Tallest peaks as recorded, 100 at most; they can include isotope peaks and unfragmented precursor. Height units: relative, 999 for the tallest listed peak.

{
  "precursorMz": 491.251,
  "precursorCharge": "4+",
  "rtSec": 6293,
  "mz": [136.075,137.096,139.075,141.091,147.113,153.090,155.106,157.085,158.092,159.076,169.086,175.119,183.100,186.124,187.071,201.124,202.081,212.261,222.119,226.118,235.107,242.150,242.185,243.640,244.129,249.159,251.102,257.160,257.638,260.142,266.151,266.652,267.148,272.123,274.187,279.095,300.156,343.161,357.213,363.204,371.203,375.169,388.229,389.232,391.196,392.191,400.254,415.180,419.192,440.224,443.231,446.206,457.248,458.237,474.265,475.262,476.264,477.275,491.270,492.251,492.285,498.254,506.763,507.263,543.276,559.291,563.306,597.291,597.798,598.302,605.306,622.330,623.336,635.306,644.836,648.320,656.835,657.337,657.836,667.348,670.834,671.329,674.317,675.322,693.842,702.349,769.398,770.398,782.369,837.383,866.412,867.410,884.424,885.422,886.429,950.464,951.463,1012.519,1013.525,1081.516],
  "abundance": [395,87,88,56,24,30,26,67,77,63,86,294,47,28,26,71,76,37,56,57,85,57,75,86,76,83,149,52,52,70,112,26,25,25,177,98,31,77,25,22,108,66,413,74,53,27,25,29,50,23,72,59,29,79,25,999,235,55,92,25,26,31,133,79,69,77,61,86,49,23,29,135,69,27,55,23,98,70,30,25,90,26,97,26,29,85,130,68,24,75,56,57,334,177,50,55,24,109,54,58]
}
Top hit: MKDALDYLKDFFSNVR [99%]
Intensity explained: 75%
Backbone bonds with an ion: 14 of 15
Protein's organism: Homo sapiens
Measured neutral mass: 1960.975 Da
Order taken from the database: M1-K2
Ion assignments: 136.075 -> imm Y, 158.092 -> y1-NH3, 159.076 -> internal DA-CO, 175.119 -> y1, 187.071 -> internal DA, 202.081 -> internal SN, 235.107 -> internal FS, 242.185 -> internal LK, 244.129 -> internal KD, 251.102 -> internal DY-CO, 257.160 -> y2-NH3, 260.142 -> b2, 274.187 -> y2, 279.095 -> internal DY, 300.156 -> internal DAL, 357.213 -> internal LKD, 371.203 -> y3-NH3, 375.169 -> b3, 388.229 -> y3, 389.232 -> y3 M+1, 391.196 -> internal KDF, 415.180 -> internal DALD, 419.192 -> b7++, 446.206 -> b4, 457.248 -> y4-H2O, 458.237 -> y4-NH3, 475.262 -> y4, 476.264 -> y4 M+1, 498.254 -> y8-NH3++, 506.763 -> y8++, 507.263 -> y8++ M+1, 559.291 -> b5, 563.306 -> y9++, 597.291 -> b10++, 597.798 -> b10++ M+1, 598.302 -> b10++ M+2, 605.306 -> y5-NH3, 622.330 -> y5, 623.336 -> y5 M+1, 644.836 -> y10++, 670.834 -> b11++, 674.317 -> b6, 675.322 -> b6 M+1, 693.842 -> y11-NH3++, 702.349 -> y11++, 769.398 -> y6, 770.398 -> y6 M+1, 837.383 -> b7, 866.412 -> y7-H2O, 867.410 -> y7-H2O M+1, 884.424 -> y7, 885.422 -> y7 M+1, 886.429 -> y7 M+2, 950.464 -> b8, 951.463 -> b8 M+1, 1012.519 -> y8, 1013.525 -> y8 M+1

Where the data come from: The sample was taken from Homo sapiens. Recorded for this sample: material: lung tissue; clinical group: lung adenocarcinoma tumor; method: nanoLC-MS/MS, Q Exactive Plus, data-dependent, label-free. The protease used was trypsin. The peptide ions were fragmented by HCD.